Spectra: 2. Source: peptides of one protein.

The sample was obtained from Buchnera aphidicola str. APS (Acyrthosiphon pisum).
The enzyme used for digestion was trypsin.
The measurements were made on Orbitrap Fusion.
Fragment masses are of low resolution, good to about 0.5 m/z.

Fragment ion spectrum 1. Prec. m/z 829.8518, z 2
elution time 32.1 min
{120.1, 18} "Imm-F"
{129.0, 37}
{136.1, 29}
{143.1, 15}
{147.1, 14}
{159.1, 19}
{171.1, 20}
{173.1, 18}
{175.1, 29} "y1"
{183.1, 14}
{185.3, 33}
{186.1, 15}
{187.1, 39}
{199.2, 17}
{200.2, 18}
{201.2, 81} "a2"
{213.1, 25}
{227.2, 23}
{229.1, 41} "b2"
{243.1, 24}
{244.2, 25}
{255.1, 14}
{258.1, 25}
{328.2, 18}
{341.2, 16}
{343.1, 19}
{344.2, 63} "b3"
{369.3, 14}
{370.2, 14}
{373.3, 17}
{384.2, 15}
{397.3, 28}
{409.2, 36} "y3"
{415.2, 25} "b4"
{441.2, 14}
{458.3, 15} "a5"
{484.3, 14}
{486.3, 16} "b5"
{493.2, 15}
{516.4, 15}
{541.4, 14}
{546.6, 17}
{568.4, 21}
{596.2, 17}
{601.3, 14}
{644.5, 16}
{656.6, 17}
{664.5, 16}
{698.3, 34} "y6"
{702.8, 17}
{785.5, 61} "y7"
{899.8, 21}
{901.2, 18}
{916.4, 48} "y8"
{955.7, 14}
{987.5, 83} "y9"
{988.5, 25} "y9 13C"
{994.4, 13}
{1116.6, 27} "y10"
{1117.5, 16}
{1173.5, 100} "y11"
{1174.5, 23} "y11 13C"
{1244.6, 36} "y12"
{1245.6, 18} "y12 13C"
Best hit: DIDAAGEAMSSSDSFR [99%]

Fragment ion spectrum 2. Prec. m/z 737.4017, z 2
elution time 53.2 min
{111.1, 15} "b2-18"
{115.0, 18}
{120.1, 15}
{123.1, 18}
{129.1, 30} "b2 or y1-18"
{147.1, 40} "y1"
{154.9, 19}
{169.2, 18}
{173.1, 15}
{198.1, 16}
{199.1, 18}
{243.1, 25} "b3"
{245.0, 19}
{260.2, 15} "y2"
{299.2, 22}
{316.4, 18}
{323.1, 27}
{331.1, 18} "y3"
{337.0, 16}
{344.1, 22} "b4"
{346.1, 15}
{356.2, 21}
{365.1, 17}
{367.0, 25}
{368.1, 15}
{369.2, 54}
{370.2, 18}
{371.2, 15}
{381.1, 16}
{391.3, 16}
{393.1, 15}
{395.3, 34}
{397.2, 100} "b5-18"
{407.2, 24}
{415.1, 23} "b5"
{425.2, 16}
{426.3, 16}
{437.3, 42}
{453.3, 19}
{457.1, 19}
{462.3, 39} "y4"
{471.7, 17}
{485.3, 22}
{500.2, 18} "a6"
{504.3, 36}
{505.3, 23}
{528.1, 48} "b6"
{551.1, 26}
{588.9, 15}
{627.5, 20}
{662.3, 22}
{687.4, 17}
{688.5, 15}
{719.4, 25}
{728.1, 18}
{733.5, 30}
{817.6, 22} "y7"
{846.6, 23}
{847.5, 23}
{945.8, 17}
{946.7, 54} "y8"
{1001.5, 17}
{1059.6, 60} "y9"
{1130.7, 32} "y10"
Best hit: AGNTALEEIIMAIK [99%]

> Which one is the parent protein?
2-isopropylmalate synthase (leuA, Q9ZEY8).

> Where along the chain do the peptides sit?
DIDAAGEAMSSSDSFR (80-95), AGNTALEEIIMAIK (236-249).

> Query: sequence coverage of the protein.
30 of 519 residues covered (6%).